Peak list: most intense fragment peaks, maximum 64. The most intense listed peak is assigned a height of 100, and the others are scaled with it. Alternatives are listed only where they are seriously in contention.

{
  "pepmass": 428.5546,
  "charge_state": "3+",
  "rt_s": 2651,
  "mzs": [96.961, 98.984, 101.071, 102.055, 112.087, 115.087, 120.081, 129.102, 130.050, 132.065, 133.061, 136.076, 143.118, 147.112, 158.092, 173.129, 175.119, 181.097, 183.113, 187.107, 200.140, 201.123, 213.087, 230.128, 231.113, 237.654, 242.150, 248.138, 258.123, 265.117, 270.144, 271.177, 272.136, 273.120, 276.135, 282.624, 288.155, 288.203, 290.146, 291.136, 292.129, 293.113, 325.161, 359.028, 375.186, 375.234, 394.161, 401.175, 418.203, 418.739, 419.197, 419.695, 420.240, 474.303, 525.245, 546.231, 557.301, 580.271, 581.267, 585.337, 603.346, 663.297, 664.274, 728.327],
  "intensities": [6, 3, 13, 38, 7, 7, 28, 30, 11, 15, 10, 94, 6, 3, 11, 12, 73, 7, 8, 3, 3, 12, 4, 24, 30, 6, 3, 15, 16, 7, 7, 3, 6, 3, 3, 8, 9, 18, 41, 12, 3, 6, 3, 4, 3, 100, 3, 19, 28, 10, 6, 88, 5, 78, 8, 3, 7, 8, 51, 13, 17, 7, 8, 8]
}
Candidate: TK[+58.0055]YETEVSLR
Confidence: 75%
Fragment ions:
* 102.055 = immonium E
* 112.087 = immonium R-NH3
* 136.076 = immonium Y
* 158.092 = y1-NH3
* 173.129 = int(SL-CO)
* 175.119 = y1
* 183.113 = int(SL-H2O)
* 187.107 = int(VS)
* 201.123 = int(SL)
* 237.654 = y4++
* 265.117 = int(YE-CO)
* 270.144 = b2-H2O
* 271.177 = y2-NH3
* 288.155 = b2
* 288.203 = y2
* 293.113 = int(YE)
* 375.234 = y3
* 394.161 = int(YET)
* 474.303 = y4
* 585.337 = y5-H2O
* 603.346 = y5
* 663.297 = b5-H2O

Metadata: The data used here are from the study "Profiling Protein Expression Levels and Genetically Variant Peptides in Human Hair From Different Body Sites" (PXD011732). Biological source: Homo sapiens. Protein digestion was performed with trypsin. Measured on Q Exactive (HCD).